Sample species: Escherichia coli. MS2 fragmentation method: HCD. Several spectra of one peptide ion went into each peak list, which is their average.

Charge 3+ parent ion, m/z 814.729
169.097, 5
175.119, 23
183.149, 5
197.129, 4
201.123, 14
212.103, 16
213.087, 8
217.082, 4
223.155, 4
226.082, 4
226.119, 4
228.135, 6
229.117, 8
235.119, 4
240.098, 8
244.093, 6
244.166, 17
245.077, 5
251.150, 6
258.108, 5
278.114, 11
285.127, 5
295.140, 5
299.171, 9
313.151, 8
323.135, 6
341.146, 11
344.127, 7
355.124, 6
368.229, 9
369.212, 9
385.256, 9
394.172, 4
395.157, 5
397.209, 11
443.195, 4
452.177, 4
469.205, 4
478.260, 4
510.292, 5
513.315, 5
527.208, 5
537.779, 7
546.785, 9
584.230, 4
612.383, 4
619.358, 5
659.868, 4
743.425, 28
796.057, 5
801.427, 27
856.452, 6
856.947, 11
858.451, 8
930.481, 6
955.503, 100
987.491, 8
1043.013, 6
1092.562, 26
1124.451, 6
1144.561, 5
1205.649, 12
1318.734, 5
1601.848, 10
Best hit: GPGEQDEQPADILHPDMVQPLR
ID confidence: 99%
PTMs: none; Chemical formula: C104H164N30O36S; Monoisotopic mass: 2441.1645 Da; Bond coverage: 16 of 21
Peak annotations: 175.119 [y1], 385.256 [y3], 513.315 [y4], 612.383 [y5], 743.425 [y6], 858.451 [y7], 955.503 [y8], 478.260 [y8++], 1092.562 [y9], 546.785 [y9++], 1205.649 [y10], 1318.734 [y11], 659.868 [y11++], 1601.848 [y14], 801.427 [y14++], 987.491 [y17++], 1144.561 [y20++], 212.103 [b3], 341.146 [b4], 469.205 [b5], 584.230 [b6], 1124.451 [b11], 368.229 [y3-NH3], 537.779 [y9-H2O++], 856.452 [y15-H2O++], 856.947 [y15-NH3++], 1043.013 [y18-NH3++], 323.135 [b4-H2O], 452.177 [b5-NH3], 313.151 [a4], 169.097 [internal PA], 201.123 [internal DI-CO], 213.087 [internal PD], 217.082 [internal DE-CO], 223.155 [internal LH-CO], 226.119 [internal QP], 228.135 [internal VQ], 229.117 [internal DI], 235.119 [internal HP], 240.098 [internal EQ-H2O], 244.093 [internal QD], 245.077 [internal DE], 251.150 [internal LH], 258.108 [internal EQ], 344.127 [internal PDM], 397.209 [internal PADI], 443.195 [internal PDMV], 510.292 [internal PADIL], 527.208 [internal PGEQD]